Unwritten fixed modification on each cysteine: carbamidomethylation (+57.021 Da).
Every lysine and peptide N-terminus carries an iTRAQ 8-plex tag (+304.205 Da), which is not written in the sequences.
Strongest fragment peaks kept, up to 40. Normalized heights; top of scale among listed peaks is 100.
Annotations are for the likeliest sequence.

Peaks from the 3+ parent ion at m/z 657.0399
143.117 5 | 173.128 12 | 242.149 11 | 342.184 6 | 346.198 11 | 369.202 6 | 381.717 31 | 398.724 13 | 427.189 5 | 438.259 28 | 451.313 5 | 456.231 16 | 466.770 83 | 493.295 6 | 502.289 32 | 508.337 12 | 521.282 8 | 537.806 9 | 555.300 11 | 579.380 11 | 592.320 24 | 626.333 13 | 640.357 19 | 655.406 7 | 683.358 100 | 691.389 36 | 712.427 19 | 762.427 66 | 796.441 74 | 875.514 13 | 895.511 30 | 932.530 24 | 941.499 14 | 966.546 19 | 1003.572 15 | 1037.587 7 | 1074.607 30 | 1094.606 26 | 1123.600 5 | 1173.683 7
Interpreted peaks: y3 at 369.202; y4 at 456.231; y5 at 555.300; y6 at 626.333; y7 at 683.358; y7^2 at 342.184; y8 at 796.441; y8^2 at 398.724; y9 at 895.511; y10 at 966.546; y11 at 1037.587; y12 at 1094.606; b2 at 521.282; b3 at 592.320; b4 at 691.389; b5 at 762.427; b6 at 875.514; b7 at 932.530; b8 at 1003.572; b9 at 1074.607; b10 at 1173.683; a2 at 493.295; AVA internal at 242.149
Leading candidate: SEAVALGAAVLGAVSHGR, probability 0.99
Mods: only the fixed ones
Calculated monoisotopic mass: 1968.1059 Da
Intensity explained: 64%
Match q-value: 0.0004
Precursor neutral mass: 1968.098 Da
Residues the ladder does not order: S1-E2, H16-R18

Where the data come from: This sample is of Phaeodactylum tricornutum origin. Sample conditions: material: cells. The digestion used trypsin. Recorded on LTQ Orbitrap Velos.